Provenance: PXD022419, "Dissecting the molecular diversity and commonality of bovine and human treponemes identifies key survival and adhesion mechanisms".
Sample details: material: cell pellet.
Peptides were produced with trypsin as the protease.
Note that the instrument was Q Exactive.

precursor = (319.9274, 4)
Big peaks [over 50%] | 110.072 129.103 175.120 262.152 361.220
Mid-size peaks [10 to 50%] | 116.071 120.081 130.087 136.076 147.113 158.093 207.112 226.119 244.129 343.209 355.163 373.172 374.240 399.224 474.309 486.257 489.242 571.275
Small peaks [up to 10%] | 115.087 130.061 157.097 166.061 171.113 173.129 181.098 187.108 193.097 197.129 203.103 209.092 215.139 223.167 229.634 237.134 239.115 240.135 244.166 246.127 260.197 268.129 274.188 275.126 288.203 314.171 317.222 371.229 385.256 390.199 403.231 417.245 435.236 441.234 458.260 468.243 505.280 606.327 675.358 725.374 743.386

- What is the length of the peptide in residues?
  Peptide length = 12 residues.

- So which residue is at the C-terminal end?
  Lysine [K].

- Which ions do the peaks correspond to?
  147.11: y1
260.20: y2
317.22: y3
374.24: y4
505.28: y5
606.33: y6
743.39: y7
197.13: b2
129.10: y1-H2O
130.09: y1-NH3
725.37: y7-H2O
110.07: immonium H

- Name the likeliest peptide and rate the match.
  #1 VPTVHHTMGGLK | 0.99

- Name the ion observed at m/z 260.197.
  The m/z 260.197 peak is y2, meaning the last 2 residues (LK), charge 1+.

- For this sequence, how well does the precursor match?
  By calculation the m/z is 319.9262, which means an error of +3.7 ppm.

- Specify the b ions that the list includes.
  b2.

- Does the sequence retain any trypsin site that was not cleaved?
  Missed sites: 0.